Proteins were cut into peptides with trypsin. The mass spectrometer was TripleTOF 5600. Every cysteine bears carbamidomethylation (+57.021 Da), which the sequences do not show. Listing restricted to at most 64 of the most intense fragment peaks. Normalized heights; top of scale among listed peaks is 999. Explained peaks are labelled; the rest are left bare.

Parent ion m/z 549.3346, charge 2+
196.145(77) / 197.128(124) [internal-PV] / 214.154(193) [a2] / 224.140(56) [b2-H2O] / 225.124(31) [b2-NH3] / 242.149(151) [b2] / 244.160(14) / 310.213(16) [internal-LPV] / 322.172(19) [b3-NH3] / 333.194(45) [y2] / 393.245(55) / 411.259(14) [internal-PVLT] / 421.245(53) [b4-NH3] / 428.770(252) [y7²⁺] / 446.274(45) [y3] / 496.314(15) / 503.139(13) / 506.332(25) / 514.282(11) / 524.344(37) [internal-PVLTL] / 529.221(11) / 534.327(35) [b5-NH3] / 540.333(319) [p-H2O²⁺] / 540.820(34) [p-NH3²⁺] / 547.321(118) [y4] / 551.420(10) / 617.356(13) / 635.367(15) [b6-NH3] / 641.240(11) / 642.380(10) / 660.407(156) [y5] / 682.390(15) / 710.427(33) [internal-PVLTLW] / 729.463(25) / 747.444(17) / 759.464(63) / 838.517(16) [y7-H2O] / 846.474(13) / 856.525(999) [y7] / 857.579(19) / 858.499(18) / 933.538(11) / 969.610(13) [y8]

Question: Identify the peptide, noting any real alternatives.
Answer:
1. QLPVLTLWK	near certain

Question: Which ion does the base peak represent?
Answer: m/z: 856.525 | Ion: y7 | Description: the last 7 residues (PVLTLWK), charge 1+

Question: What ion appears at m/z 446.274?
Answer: m/z 446.274 is y3: the last 3 residues (LWK), charge 1+.

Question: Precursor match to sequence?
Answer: With a calculated m/z of 549.3395, the error comes to -8.9 ppm.

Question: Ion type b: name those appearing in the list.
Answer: b2.